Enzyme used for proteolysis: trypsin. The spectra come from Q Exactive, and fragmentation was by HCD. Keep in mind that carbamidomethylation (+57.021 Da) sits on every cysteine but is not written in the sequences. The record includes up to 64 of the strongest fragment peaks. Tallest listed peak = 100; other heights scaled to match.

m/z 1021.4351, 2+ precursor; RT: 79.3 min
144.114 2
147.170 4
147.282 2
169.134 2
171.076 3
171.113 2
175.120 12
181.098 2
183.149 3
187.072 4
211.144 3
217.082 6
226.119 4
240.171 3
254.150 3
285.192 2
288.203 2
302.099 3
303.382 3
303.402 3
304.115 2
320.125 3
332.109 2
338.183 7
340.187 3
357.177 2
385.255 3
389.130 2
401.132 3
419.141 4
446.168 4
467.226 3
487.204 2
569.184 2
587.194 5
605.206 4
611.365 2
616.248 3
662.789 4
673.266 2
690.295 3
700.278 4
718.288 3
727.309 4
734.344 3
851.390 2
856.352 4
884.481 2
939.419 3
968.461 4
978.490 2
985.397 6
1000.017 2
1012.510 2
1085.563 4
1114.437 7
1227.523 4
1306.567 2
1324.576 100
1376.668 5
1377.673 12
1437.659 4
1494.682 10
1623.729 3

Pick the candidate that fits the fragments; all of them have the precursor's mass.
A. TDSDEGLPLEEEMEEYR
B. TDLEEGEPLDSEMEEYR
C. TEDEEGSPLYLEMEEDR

Answer A: TDSDEGLPLEEEMEEYR. Matched b and y ions: 18 for A, 6 for B and 1 for C.

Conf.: near certain, 99%
Labelled peaks:
| m/z | ion |
|---|---|
| 175.120 | y1 |
| 338.183 | y2 |
| 467.226 | y3 |
| 727.309 | y5 |
| 856.352 | y6 |
| 985.397 | y7 |
| 1114.437 | y8 |
| 1227.523 | y9 |
| 1324.576 | y10 |
| 662.789 | y10^2 |
| 1437.659 | y11 |
| 1494.682 | y12 |
| 1623.729 | y13 |
| 217.082 | b2 |
| 304.115 | b3 |
| 419.141 | b4 |
| 605.206 | b6 |
| 718.288 | b7 |
| 1306.567 | y10-H2O |
| 401.132 | b4-H2O |
| 587.194 | b6-H2O |
| 700.278 | b7-H2O |
| 690.295 | a7 |
| 171.113 | int. GL |
| 183.149 | int. LP-CO |
| 187.072 | int. EG |
| 211.144 | int. LP |
| 302.099 | int. DEG |
| 332.109 | int. SDE |
| 340.187 | int. PLE |
| 389.130 | int. SDEG |